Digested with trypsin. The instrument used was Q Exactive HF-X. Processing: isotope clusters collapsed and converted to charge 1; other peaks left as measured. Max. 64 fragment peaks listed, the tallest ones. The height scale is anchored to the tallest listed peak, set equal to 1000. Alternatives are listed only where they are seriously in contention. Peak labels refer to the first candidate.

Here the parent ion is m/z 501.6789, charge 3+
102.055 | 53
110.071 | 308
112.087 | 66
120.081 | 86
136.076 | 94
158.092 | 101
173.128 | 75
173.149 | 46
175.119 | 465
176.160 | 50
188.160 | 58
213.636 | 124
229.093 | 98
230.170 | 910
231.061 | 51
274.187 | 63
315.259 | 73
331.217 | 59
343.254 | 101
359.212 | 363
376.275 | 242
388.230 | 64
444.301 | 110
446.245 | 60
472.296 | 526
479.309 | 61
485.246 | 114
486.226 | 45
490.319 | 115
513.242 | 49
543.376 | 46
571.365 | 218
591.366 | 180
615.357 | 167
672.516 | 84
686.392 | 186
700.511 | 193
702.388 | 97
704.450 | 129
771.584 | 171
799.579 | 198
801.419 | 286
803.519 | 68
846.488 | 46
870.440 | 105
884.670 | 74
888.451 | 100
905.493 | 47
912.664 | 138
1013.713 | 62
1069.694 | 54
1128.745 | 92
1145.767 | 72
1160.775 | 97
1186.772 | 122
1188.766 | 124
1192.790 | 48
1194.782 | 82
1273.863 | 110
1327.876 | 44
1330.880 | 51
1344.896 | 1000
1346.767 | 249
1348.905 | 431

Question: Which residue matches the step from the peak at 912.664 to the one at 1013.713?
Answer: The residue matching the gap of 101.049 is threonine (T), residue mass 101.048.

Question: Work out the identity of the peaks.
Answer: cleaved tag at 230.170 | y1 at 376.275 | b3 at 799.579 | b2 at 700.511 | y3 at 591.366 | a3 at 771.584 | b4 at 912.664 | y4 at 704.450 | y2 at 490.319 | b1 at 343.254 | y6 at 1160.775 | a2 at 672.516 | a4 at 884.670 | a1 at 315.259 | y5 at 803.519 | b5 at 1013.713

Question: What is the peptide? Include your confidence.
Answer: (tmt)-LK(tmt)VLTNK(tmt) - very high

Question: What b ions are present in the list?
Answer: b1, b2, b3, b4 and b5.